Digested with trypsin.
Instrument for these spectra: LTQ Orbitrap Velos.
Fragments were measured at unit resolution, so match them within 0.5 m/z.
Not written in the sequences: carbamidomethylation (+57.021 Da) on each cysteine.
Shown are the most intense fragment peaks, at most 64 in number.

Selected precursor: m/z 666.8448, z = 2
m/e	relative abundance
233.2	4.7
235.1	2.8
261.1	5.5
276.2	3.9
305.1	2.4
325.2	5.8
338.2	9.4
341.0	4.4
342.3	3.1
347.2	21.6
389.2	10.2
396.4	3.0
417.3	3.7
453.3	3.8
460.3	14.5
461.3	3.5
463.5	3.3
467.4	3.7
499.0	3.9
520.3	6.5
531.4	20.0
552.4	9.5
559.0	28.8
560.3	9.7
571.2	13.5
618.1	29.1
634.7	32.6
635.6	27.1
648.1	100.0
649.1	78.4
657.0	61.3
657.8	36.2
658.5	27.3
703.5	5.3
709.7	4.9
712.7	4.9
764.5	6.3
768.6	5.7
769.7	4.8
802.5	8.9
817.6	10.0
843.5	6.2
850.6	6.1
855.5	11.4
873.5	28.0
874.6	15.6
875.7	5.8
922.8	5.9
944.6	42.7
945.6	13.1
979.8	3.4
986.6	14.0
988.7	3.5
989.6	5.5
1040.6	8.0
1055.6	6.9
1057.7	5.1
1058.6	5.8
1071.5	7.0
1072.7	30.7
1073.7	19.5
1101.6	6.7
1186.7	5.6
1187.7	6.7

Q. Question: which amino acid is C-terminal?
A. The residue is lysine (K).

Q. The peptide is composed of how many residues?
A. The peptide has 12 residues.

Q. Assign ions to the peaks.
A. y2 +EK (276.2), y3 +A (347.2), y5 +AL (531.4), y9 (944.6), y10 +Q (1072.7), b2 +M(ox)L (261.1), b3 +Q (389.2), b6 +ADQ (703.5), b7 +V (802.5), b9 +AL (986.6), b11 +AE (1186.7), y10-NH3 (1055.6), b10-NH3 (1040.6), a2 (233.2), b4 or y4 (460.3), b8-H2O or y8-H2O (855.5), y8 or b8 (873.5), y9 M+1 (945.6), y10 M+1 (1073.7)

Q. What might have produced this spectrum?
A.
- M(ox)LQADQVALAEK: confident, 99%

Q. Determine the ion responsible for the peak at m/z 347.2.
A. You are looking at y3 at m/z 347.2, which corresponds to the last 3 residues (AEK), charge 1+.

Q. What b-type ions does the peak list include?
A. b2, b3, b6, b7, b9 and b11.